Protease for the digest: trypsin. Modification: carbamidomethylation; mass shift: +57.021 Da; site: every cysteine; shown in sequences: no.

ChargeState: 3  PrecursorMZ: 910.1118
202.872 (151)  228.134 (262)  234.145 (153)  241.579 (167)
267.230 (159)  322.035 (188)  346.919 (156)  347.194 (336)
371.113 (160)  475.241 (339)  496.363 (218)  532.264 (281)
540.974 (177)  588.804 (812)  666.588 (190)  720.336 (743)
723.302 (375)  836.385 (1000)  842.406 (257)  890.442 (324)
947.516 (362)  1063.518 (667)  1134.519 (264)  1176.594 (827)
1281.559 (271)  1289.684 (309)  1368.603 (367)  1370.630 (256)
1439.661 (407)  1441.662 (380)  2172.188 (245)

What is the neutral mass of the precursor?
It is 2727.314 Da, since (m/z − 1.00728) × 3 gives that value.

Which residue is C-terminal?
The residue is lysine (K).

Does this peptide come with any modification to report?
The answer is no.

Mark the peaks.
347.194 [y3 +AEK], 720.336 [y6 +NQM], 890.442 [y8 +GL], 1134.519 [y10 +DE], 1281.559 [y11 +F], 1368.603 [y12 +S], 1439.661 [y13 +A], 723.302 [b6], 836.385 [b7 +I], 475.241 [b8++ +I], 1063.518 [b9 +N], 532.264 [b9++], 1176.594 [b10 +L], 588.804 [b10++], 1289.684 [b11 +I], 228.134 [int(IN)]

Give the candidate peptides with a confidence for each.
#1 HQAEEQIINLIASFDEGLNQMAEK (0.99)